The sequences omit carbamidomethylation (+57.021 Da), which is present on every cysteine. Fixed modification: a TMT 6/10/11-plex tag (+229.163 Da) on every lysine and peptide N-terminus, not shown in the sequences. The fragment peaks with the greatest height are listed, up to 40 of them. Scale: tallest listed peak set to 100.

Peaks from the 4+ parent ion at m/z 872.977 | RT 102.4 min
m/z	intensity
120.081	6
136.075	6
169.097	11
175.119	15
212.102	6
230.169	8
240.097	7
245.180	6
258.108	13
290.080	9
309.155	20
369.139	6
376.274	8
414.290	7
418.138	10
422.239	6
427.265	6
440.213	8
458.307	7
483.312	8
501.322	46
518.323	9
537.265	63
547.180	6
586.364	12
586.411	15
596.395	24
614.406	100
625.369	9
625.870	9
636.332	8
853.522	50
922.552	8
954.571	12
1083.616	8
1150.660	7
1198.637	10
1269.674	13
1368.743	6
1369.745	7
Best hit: ALSIPPNIDVLLCEQEVVADETPAVQAVLR
Estimated confidence: probable, 90%
Competing matches: -
Mods: only the fixed ones | Calculated monoisotopic mass: 3487.8799 Da | Intensity explained: 90% | Backbone bonds with an ion: 14 of 29 | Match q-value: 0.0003 | Protein match: ATP-binding cassette sub-family F member 1 (Abcf1, Q6P542) | Location: 345-374 | Measured neutral mass: 3487.879 Da
Peak annotations: 169.097 int(PA); 175.119 y1; 212.102 int(PN); 230.169 tag ion; 240.097 int(EQ-H2O); 258.108 int(EQ); 290.080 int(CE); 309.155 int(PPN); 414.290 b2; 418.138 int(CEQ); 422.239 int(IPPN); 427.265 y8²⁺; 440.213 int(PNID); 458.307 y4; 483.312 b3-H2O; 501.322 b3; 537.265 int(PPNID); 547.180 int(CEQE); 586.364 y5; 586.411 a4; 596.395 b4-H2O; 614.406 b4; 636.332 int(PPNIDV); 853.522 y8; 922.552 b7; 954.571 y9; 1083.616 y10; 1150.660 b9; 1198.637 y11; 1269.674 y12; 1368.743 y13; 1369.745 y13 M+1

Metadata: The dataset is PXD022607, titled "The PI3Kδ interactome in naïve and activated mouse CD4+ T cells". The sample was taken from Mus musculus. Experimental condition: material: CD4+ T cell blasts; extract: streptavidin affinity purification; mixed: p110δ-AviTag vs control pull-down, unstimulated vs TCR-stimulated. The digestion used trypsin. Instrument used: Q Exactive Plus. Fragmentation used: HCD.